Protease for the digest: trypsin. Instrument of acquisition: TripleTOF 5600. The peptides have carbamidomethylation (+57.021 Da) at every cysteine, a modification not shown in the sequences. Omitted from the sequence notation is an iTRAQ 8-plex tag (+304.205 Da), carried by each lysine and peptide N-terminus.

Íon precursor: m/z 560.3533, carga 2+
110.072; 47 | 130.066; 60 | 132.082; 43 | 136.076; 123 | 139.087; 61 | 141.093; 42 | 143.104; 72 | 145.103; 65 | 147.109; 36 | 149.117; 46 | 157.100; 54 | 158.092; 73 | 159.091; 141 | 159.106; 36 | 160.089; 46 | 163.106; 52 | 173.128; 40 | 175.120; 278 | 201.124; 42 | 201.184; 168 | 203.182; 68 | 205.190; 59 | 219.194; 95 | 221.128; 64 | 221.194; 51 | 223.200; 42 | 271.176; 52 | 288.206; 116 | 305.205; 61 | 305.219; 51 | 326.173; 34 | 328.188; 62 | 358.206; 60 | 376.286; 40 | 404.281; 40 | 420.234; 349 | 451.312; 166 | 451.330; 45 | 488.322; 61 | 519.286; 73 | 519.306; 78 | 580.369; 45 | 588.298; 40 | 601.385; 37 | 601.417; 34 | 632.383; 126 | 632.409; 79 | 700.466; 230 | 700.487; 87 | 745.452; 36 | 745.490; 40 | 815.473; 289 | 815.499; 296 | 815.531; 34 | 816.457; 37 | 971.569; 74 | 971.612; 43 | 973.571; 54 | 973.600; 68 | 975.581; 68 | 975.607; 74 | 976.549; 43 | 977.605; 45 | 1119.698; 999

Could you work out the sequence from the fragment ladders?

Neutral mass 1118.692 Da (precursor m/z 560.3533, 2+).

y series, C-terminal end first, starting from the mass of water plus a proton (19.018):
y1 175.120: +156.102 = R
y2 288.206: +113.086 = L/I
y4 488.322: +200.116 = a mass that would fit L/I + S, or T + V
y6 700.466: +212.144 = a mass that would fit L/I + V
What is left from the last y ion to MH+: 419.23 = D with the terminal +304.21

b ions, from the N-terminus, starting at a proton (1.007):
b1 420.234: +419.227 = D with the terminal +304.21
b2 519.306: +99.072 = V
b3 632.383: +113.077 = L/I

Sequence with mass gaps: DVL<gap 200.116>LR. Each L may be isoleucine.

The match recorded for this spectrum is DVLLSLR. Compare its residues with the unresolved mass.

Gap 200.116 -> LS (200.116)
Whole peptide: calculated 1118.697 Da, measured 1118.692.

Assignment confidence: confident, 99%
Ions assigned:
175.120	y1
288.206	y2
488.322	y4
700.466	y6
420.234	b1
519.306	b2
632.383	b3
745.490	b4
158.092	y1-NH3
271.176	y2-NH3
358.206	y3-NH3
1119.698	prec